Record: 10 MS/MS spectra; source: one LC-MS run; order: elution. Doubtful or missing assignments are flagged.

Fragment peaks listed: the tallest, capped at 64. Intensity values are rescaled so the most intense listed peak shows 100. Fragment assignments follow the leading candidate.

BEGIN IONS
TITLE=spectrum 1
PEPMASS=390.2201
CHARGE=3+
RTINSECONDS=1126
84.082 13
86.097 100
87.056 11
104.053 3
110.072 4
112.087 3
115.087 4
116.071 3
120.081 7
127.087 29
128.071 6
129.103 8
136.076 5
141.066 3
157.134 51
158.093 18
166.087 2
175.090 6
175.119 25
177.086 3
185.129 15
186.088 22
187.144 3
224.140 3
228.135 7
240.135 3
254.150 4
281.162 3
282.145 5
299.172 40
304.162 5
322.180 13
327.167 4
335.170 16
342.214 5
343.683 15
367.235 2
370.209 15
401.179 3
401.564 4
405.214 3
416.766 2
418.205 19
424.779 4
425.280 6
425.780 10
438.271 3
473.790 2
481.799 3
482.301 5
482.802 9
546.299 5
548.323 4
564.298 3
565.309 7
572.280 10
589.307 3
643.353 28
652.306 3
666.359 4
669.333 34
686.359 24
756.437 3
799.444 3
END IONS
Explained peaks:
- 175.119: y1
- 304.162: y2
- 418.205: y3
- 589.307: y4
- 686.359: y5
- 343.683: y5++
- 799.444: y6
- 185.129: b2
- 299.172: b3
- 370.209: b4
- 158.093: y1-NH3
- 401.179: y3-NH3
- 572.280: y4-NH3
- 669.333: y5-NH3
- 335.170: y5-NH3++
- 281.162: b3-H2O
- 282.145: b3-NH3
- 157.134: a2
- 342.214: a4
- 186.088: internal NA
- 228.135: internal LN
- 86.097: L/I immonium
- 87.056: N immonium
- 112.087: R-NH3 immonium
Candidate sequences:
1) ALNALPK[Carbamyl]NER [90%]
Modified residues: carbamylation on K7 | Bond coverage: 8 of 9 | Measured neutral mass: 1167.638 Da

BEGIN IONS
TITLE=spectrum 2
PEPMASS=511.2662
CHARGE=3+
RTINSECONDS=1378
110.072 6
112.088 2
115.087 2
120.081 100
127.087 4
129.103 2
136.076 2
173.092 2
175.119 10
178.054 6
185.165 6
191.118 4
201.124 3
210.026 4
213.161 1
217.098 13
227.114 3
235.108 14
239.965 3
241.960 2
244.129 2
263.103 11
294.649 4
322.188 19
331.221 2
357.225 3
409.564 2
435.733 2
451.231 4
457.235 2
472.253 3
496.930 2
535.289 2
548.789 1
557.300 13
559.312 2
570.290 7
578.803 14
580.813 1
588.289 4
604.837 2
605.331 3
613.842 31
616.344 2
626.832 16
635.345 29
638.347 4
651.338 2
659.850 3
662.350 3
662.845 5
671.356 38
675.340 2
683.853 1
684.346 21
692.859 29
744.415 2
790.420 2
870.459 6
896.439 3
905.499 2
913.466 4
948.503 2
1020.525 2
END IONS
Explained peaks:
- 175.119: y1
- 322.188: y2
- 451.231: y3
- 588.289: y4
- 294.649: y4++
- 913.466: y7
- 457.235: y7++
- 535.289: y8++
- 578.803: y9++
- 635.345: y10++
- 692.859: y11++
- 263.103: b2
- 896.439: y7-NH3
- 570.290: y9-NH3++
- 626.832: y10-NH3++
- 683.853: y11-H2O++
- 684.346: y11-NH3++
- 235.108: a2
- 201.124: internal LS
- 357.225: internal LSR
- 472.253: internal DLSR
- 110.072: H immonium
- 112.088: R-NH3 immonium
- 120.081: F immonium
Candidate sequences:
1) FDLSRPGK[Carbamyl]HEFR [85%]
Modified residues: carbamylation on K8 | Bond coverage: 9 of 11 | Measured neutral mass: 1530.777 Da

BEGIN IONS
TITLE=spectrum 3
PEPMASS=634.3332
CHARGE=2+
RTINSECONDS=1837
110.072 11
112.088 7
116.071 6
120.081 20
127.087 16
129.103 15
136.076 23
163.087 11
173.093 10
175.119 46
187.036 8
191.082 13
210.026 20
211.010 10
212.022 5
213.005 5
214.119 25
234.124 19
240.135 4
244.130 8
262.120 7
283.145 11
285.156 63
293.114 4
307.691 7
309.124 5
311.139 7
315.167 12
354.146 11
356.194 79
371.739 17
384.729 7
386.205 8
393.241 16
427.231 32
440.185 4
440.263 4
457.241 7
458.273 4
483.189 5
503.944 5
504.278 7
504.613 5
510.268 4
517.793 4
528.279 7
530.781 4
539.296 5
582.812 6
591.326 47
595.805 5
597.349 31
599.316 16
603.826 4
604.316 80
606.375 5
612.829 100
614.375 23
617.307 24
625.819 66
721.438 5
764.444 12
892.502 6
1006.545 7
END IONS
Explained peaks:
- 175.119: y1
- 606.375: y4
- 764.444: y6
- 892.502: y7
- 1006.545: y8
- 262.120: b2
- 234.124: a2
- 625.819: p-NH3++
- 112.088: R-NH3 immonium
- 120.081: F immonium
Candidate sequences:
1) NFNQGTFK[Carbamyl]IR [70%]
Measured neutral mass: 1266.652 Da

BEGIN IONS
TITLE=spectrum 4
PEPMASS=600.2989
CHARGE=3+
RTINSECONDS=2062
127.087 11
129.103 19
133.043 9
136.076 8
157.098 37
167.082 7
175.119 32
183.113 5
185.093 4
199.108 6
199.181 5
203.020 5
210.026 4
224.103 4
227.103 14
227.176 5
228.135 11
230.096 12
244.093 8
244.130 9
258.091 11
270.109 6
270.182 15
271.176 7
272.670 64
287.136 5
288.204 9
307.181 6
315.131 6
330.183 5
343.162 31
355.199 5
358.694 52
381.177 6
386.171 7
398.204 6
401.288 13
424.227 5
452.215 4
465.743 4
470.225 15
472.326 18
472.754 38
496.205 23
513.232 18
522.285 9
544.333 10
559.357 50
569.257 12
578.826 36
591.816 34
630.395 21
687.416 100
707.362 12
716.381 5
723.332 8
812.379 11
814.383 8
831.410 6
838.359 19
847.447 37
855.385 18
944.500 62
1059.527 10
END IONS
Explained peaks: nothing assigned
Candidate sequences: unidentified
Measured neutral mass: 1797.875 Da

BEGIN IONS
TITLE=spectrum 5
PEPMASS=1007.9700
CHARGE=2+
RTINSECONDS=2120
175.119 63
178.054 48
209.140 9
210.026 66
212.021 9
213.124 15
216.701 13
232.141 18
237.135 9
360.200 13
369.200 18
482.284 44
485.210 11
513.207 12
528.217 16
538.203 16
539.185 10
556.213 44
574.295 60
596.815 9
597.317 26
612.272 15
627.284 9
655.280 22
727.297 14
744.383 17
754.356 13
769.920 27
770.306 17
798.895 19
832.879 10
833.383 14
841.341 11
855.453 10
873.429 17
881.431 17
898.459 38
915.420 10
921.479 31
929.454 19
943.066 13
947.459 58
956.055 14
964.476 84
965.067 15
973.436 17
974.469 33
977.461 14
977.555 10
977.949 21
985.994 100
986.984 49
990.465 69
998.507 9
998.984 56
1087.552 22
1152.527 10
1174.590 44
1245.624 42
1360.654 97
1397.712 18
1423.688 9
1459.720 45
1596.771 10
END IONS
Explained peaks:
- 175.119: y1
- 232.141: y2
- 369.200: y3
- 482.284: y4
- 597.317: y5
- 744.383: y6
- 873.429: y7
- 974.469: y8
- 1087.552: y9
- 1174.590: y10
- 1245.624: y11
- 1360.654: y12
- 1459.720: y13
- 1596.771: y14
- 798.895: y14++
- 556.213: b5
- 655.280: b6
- 770.306: b7
- 841.341: b8
- 538.203: b5-H2O
- 539.185: b5-NH3
- 528.217: a5
- 627.284: a6
Candidate sequences:
1) [Carbamyl]-NSSSHVDASLTEFDLHGR [85%]
Modified residues: carbamylation on the N-terminus | Bond coverage: 14 of 17 | Measured neutral mass: 2013.925 Da

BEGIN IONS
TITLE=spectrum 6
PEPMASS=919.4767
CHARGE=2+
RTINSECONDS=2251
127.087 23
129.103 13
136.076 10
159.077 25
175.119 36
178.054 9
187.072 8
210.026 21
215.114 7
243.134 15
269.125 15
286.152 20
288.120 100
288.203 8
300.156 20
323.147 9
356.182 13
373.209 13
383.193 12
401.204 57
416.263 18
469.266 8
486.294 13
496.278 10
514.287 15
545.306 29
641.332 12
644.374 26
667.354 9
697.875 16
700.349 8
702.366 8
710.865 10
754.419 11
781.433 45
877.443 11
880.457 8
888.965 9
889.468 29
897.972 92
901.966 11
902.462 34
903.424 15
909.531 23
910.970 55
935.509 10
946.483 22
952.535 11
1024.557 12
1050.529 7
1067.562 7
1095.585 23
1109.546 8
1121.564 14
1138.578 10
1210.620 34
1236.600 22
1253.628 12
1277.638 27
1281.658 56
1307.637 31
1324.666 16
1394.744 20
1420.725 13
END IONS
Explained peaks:
- 175.119: y1
- 288.203: y2
- 416.263: y3
- 545.306: y4
- 644.374: y5
- 781.433: y6
- 952.535: y7
- 1067.562: y8
- 1253.628: y10
- 1324.666: y11
- 159.077: b2
- 288.120: b3
- 401.204: b4
- 514.287: b5
- 700.349: b7
- 935.509: y7-NH3
- 1050.529: y8-NH3
- 1121.564: y9-NH3
- 1236.600: y10-NH3
- 1307.637: y11-NH3
- 1420.725: y12-NH3
- 710.865: y12-NH3++
- 383.193: b4-H2O
- 496.278: b5-H2O
- 373.209: a4
- 486.294: a5
- 910.970: p-NH3++
- 187.072: internal GE
- 243.134: internal EL
- 300.156: internal GEL
Candidate sequences:
1) TGELLADADK[Carbamyl]HVEQLR [90%]
Modified residues: carbamylation on K10 | Bond coverage: 14 of 15 | Measured neutral mass: 1836.939 Da

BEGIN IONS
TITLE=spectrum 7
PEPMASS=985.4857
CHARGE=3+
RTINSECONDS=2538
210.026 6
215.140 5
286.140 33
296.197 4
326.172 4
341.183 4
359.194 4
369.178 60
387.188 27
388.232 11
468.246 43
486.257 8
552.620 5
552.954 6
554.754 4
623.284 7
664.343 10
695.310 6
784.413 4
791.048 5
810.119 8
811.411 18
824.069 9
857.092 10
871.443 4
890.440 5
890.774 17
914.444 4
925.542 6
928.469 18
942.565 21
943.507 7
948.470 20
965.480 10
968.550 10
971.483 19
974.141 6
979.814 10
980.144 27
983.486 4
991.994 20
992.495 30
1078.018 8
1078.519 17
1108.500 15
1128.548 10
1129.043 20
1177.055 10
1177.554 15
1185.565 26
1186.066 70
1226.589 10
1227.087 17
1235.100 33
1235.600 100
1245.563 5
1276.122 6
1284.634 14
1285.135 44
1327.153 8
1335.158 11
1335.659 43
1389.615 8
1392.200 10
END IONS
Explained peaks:
- 388.232: y3
- 664.343: y5
- 811.411: y6
- 948.470: y7
- 1108.500: y8
- 554.754: y8++
- 1245.563: y9
- 623.284: y9++
- 1389.615: y11
- 695.310: y11++
- 991.994: y16++
- 1078.018: y18++
- 1185.565: y20++
- 1235.100: y21++
- 1284.634: y22++
- 1335.158: y23++
- 890.440: y23+++
- 286.140: b2
- 387.188: b3
- 486.257: b4
- 983.486: y16-NH3++
- 1177.055: y20-NH3++
- 1226.589: y21-NH3++
- 1276.122: y22-NH3++
- 369.178: b3-H2O
- 468.246: b4-H2O
- 359.194: a3
- 979.814: p-NH3+++
- 215.140: internal LT
- 980.144: p-NH3+++ 13C
- 992.495: y16++ 13C
- 1078.519: y18++ 13C
- 1177.554: y20-NH3++ 13C
- 1186.066: y20++ 13C
- 1227.087: y21-NH3++ 13C
Candidate sequences:
1) [Carbamyl]-ELTVVNTGDRPIQVGSHC[Carbamidomethyl]HFFEVNR [85%]
Modified residues: carbamylation on the N-terminus and carbamidomethylation on C18 | Bond coverage: 13 of 24 | Measured neutral mass: 2953.435 Da

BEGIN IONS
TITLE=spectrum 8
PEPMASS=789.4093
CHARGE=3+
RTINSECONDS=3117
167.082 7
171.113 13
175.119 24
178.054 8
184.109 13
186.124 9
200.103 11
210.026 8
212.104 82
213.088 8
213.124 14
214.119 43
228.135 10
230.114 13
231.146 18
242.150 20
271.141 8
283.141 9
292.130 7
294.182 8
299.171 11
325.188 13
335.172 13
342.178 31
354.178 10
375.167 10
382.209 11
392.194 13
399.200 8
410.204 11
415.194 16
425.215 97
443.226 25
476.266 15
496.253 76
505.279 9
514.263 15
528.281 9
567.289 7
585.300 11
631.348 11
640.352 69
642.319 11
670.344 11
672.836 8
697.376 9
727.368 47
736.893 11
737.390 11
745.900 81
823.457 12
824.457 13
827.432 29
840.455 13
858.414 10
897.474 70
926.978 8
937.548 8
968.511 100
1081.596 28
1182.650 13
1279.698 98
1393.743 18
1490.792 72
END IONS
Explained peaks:
- 175.119: y1
- 476.266: y4
- 670.344: y6
- 727.368: y7
- 840.455: y8
- 897.474: y9
- 968.511: y10
- 1081.596: y11
- 1182.650: y12
- 1279.698: y13
- 640.352: y13++
- 1393.743: y14
- 697.376: y14++
- 1490.792: y15
- 745.900: y15++
- 827.432: y16++
- 926.978: y19++
- 214.119: b2
- 342.178: b3
- 443.226: b4
- 514.263: b5
- 585.300: b6
- 642.319: b7
- 631.348: y13-H2O++
- 736.893: y15-H2O++
- 737.390: y15-NH3++
- 425.215: b4-H2O
- 496.253: b5-H2O
- 567.289: b6-H2O
- 858.414: b9-H2O
- 186.124: a2
- 171.113: internal GL
- 184.109: internal PN-CO
- 200.103: internal AAG
- 212.104: internal PN
- 228.135: internal GLG
- 230.114: internal QT
- 242.150: internal LQ
- 271.141: internal AAGA
- 292.130: internal GAY
- 299.171: internal AGLG
- 375.167: internal YPN
- 410.204: internal PNPT
Candidate sequences:
1) [Carbamyl]-GLQTAAGAYPNPTIAGLGGHGMLR [90%]
Modified residues: carbamylation on the N-terminus | Bond coverage: 19 of 23 | Measured neutral mass: 2365.206 Da

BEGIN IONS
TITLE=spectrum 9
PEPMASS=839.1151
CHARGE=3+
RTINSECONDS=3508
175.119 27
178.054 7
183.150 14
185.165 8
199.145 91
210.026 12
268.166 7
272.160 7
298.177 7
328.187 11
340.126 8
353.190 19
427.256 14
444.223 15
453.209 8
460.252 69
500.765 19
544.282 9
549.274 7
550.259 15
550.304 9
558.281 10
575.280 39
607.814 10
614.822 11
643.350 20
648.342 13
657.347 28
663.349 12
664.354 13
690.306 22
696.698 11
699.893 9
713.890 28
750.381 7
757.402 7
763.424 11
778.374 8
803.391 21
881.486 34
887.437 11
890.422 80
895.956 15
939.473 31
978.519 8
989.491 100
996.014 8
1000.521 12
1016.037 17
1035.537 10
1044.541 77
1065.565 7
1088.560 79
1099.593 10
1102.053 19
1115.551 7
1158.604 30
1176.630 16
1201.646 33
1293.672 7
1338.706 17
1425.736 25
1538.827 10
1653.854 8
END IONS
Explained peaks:
- 175.119: y1
- 460.252: y4
- 575.280: y5
- 690.306: y6
- 803.391: y7
- 890.422: y8
- 989.491: y9
- 1088.560: y10
- 1201.646: y11
- 1338.706: y12
- 1425.736: y13
- 1538.827: y14
- 1653.854: y15
- 895.956: y16++
- 939.473: y17++
- 996.014: y18++
- 1044.541: y19++
- 1102.053: y20++
- 1158.604: y21++
- 199.145: b2
- 427.256: b4
- 1176.630: b11
- 657.347: b12++
- 713.890: b13++
- 763.424: b14++
- 887.437: y16-NH3++
- 1035.537: y19-H2O++
- 648.342: b12-H2O++
- 298.177: internal PIS
- 328.187: internal VLD
- 340.126: internal SHD
- 453.209: internal ISHD
- 550.259: internal PISHD
- 663.349: internal PISHDI
- 664.354: internal PISHDI 13C
Candidate sequences:
1) VVLDPISHDISHLVVSLDDGVER selected as M+1 [99%]
Modified residues: none | Bond coverage: 19 of 22 | Measured neutral mass: 2514.323 Da (M+1 peak)

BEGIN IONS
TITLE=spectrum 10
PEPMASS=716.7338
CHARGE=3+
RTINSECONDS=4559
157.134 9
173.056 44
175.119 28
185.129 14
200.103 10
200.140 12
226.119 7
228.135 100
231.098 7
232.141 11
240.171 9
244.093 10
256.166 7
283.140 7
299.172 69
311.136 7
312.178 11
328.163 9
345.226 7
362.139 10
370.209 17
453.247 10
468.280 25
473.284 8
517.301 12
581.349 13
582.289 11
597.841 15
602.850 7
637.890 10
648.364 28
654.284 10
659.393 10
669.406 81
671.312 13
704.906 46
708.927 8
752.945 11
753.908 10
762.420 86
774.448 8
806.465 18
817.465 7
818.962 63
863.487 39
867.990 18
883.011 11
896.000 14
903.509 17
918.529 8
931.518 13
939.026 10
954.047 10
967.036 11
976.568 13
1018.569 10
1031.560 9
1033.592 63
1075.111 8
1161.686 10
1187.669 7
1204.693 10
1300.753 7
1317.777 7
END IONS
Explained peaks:
- 175.119: y1
- 232.141: y2
- 345.226: y3
- 473.284: y4
- 669.406: y6
- 806.465: y7
- 863.487: y8
- 976.568: y9
- 1033.592: y10
- 517.301: y10++
- 1161.686: y11
- 581.349: y11++
- 637.890: y12++
- 256.166: b3
- 228.135: internal GLG
- 299.172: internal QLG
Candidate sequences:
1) AALAATEM[Oxidation]VLKGLGHPVQLGR [90%]
Modified residues: oxidation on M8 | Bond coverage: 12 of 20 | Measured neutral mass: 2147.180 Da

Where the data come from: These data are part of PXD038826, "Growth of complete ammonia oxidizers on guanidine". Taxonomy: Candidatus Nitrospira inopinata. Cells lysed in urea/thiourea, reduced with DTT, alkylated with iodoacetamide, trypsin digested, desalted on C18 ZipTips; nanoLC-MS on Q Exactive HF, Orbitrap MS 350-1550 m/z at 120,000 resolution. Cleaved with trypsin. Instrument: Q Exactive HF, HCD.